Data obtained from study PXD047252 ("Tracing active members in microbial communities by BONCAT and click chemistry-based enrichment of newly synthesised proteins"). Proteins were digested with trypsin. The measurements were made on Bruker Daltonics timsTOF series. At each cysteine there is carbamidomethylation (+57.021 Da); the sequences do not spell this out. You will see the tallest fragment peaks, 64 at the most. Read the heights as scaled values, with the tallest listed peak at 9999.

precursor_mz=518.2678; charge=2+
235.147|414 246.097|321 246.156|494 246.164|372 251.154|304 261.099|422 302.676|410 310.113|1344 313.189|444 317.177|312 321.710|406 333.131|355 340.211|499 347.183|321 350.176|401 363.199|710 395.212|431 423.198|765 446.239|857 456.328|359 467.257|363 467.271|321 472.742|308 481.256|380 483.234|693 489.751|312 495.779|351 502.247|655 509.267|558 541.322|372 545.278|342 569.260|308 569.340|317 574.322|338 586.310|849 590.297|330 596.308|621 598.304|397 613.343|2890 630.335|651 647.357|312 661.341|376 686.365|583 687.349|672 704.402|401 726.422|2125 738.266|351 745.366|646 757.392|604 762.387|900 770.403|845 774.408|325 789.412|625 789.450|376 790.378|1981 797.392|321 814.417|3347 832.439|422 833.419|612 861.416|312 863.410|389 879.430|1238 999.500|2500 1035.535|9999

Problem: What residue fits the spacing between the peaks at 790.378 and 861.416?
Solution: Taking the difference yields 71.038, in agreement with alanine (A), residue mass 71.037.

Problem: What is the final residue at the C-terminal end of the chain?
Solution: Arginine, written R.

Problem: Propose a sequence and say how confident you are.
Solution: {"GFGATRAEAR": 0.99}

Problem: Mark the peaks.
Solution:
  246.156 y2
  446.239 y4
  774.408 y7
  489.751 y9^2+
  590.297 b6
  661.341 b7
  790.378 b8
  861.416 b9
  686.365 y6-NH3
  757.392 y7-NH3
  814.417 y8-NH3
  762.387 a8
  833.419 a9
  509.267 precursor-H2O^2+